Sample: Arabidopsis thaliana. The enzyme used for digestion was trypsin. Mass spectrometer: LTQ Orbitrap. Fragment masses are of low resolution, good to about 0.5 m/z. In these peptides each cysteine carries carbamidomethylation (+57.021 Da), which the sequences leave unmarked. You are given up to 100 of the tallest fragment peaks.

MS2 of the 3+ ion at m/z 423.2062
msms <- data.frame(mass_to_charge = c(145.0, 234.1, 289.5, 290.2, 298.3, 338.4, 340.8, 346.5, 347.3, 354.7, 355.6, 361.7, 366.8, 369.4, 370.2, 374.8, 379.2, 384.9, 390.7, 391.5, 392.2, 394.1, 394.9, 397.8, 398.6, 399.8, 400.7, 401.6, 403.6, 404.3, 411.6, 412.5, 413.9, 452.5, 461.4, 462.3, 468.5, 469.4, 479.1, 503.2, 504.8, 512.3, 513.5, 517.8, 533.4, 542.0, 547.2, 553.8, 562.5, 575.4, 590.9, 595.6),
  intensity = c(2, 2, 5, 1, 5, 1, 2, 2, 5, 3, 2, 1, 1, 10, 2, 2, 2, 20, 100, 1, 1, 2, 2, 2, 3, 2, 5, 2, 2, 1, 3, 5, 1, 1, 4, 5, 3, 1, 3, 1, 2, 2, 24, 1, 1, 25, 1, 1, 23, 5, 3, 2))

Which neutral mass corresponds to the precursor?
1266.597 Da, where the mass equals 3 times (m/z − 1.00728).

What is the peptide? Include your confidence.
SGS[Phospho]RPQLDLSK
Chance of being right: 95%

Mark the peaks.
145.0 → b2
298.3 → b6-H3PO4^2+
354.7 → b7-H3PO4^2+
369.4 → y9-H2O^3+
390.7 → prec-H3PO4^3+
400.7 → y7^2+
412.5 → b8-H3PO4^2+
461.4 → b8^2+
462.3 → y4
512.3 → b10-H3PO4^2+
513.5 → y9-H3PO4^2+
542.0 → y10-H3PO4^2+
562.5 → y9^2+
575.4 → y5
590.9 → y10^2+

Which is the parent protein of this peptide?
Pantothenate kinase 2 (PANK2, Q8L5Y9), residues 44 to 54; it is shared, with other genes numbering 1.

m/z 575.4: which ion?
You are looking at y5 at m/z 575.4, which corresponds to the last 5 residues (LDLSK), charge 1+.

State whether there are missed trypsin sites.
No.